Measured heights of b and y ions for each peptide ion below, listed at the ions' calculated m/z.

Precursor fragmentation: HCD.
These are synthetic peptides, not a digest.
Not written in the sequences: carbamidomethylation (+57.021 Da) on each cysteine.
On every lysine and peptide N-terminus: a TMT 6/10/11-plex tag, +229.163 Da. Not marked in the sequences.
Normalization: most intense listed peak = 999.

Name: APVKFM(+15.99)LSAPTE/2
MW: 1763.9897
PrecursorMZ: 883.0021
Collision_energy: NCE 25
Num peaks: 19
249.108 20 y2
301.207 230 b1
346.161 370 y3
417.198 70 y4
497.328 20 b3
574.849 40 b6²⁺
617.314 10 y6
631.391 140 b7²⁺
674.907 180 b8²⁺
710.425 999 b9²⁺
732.902 60 y11²⁺
758.952 30 b10²⁺
764.349 10 y7
809.476 170 b11²⁺
854.586 20 b4
1001.655 10 b5
1348.806 10 b8
1419.843 30 b9
1464.797 20 y11

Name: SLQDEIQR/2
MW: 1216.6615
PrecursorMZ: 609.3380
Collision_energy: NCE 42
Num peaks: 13
175.119 839 y1
303.178 130 y2
317.202 400 b1
416.262 300 y3
430.286 330 b2
545.304 639 y4
558.345 260 b3
660.331 110 y5
673.372 999 b4
788.390 60 y6
802.414 799 b5
901.474 110 y7
915.498 140 b6

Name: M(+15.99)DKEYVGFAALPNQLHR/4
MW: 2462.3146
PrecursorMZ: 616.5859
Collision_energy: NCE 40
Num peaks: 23
175.119 280 y1
312.178 100 y2
334.185 20 y5²⁺
382.712 160 y6²⁺
425.262 120 y3
439.254 10 y7²⁺
489.770 170 b4²⁺
492.233 20 b2
553.320 110 y4
571.302 190 b5²⁺
620.836 130 b6²⁺
649.347 589 b7²⁺
667.363 240 y5
722.881 420 b8²⁺
758.400 360 b9²⁺
764.416 999 y6
793.918 130 b10²⁺
850.460 20 b11²⁺
877.500 70 y7
948.537 70 y8
1019.574 30 y9
1141.596 10 b5
1297.686 20 b7

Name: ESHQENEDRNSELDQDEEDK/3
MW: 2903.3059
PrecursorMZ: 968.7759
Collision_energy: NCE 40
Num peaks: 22
359.213 420 b1
376.276 999 y1
446.245 300 b2
491.303 260 y2
542.249 50 b7²⁺
583.304 360 b3
599.762 60 b8²⁺
620.345 200 y3
711.362 260 b4
749.388 390 y4
840.405 160 b5
842.872 110 b12²⁺
853.905 140 y12²⁺
864.415 160 y5
954.448 80 b6
956.927 380 b14²⁺
992.473 270 y6
1078.470 130 b16²⁺
1107.500 120 y7
1198.517 270 b8
1220.584 120 y8
1273.557 70 y19²⁺

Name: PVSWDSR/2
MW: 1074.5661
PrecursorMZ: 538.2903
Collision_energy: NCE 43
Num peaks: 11
175.119 470 y1
262.151 999 y2
327.223 10 b1
377.178 20 y3
426.291 100 b2
513.323 120 b3
563.257 10 y4
650.289 20 y5
699.403 20 b4
749.358 20 y6
814.430 130 b5

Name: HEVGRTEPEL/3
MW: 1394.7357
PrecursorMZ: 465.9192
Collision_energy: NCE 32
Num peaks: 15
132.102 370 y1
184.118 50 b1²⁺
248.639 90 b2²⁺
298.174 30 b3²⁺
358.197 40 y3
367.229 200 b1
404.735 60 b5²⁺
455.259 50 b6²⁺
496.272 160 b2
519.780 999 b7²⁺
568.307 130 b8²⁺
595.340 20 b3
632.828 539 b9²⁺
801.410 50 y7
900.479 10 y8

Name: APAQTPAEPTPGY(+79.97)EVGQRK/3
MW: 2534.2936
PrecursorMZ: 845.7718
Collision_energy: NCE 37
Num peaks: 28
266.692 30 y2²⁺
301.207 999 b1
330.721 30 y3²⁺
359.232 110 y4²⁺
376.276 180 y1
398.260 50 b2
408.766 160 y5²⁺
469.297 220 b3
473.288 20 y6²⁺
532.377 30 y2
594.802 10 y7²⁺
597.356 420 b4
660.435 10 y3
671.840 460 y9²⁺
698.403 529 b5
717.457 80 y4
770.890 230 y11²⁺
816.525 40 y5
866.493 100 b7
919.456 90 y14²⁺
945.568 20 y6
969.980 20 y15²⁺
995.536 200 b8
1118.054 20 y18²⁺
1193.636 40 b10
1342.672 110 y9
1540.772 60 y11
1837.905 10 y14

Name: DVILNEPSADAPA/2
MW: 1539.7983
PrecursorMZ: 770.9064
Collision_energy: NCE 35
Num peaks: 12
187.108 999 y2
258.145 50 y3
345.197 90 b1
444.266 190 b2
557.350 420 b3
670.434 350 b4
784.477 300 b5
913.519 559 b6
1097.604 20 b8
1168.641 20 b9
1283.668 130 b10
1354.705 60 b11

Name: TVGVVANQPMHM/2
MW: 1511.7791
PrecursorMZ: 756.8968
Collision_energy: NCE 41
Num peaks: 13
150.058 10 y1
287.117 879 y2
331.218 280 b1
418.158 80 y3
430.286 190 b2
487.308 509 b3
515.211 130 y4
586.376 999 b4
685.445 669 b5
756.482 400 b6
870.525 270 b7
998.583 190 b8
1095.636 10 b9

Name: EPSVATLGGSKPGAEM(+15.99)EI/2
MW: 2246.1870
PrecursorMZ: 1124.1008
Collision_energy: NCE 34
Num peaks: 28
359.213 999 b1
456.266 43 b2
543.298 152 b3
642.366 261 b4
713.403 261 b5
743.438 413 b11²⁺
762.334 282 y7
791.964 22 b12²⁺
814.451 195 b6
820.475 87 b13²⁺
855.993 152 b14²⁺
920.514 326 b15²⁺
927.535 174 b7
944.998 87 y17²⁺
984.556 109 b8
994.032 43 b16²⁺
1041.578 43 b9
1058.553 109 b17²⁺
1119.592 43 y8
1128.610 152 b10
1206.624 22 y9
1263.645 43 y10
1320.667 174 y11
1433.751 65 y12
1485.868 195 b11
1534.798 65 y13
1605.836 65 y14
1888.989 109 y17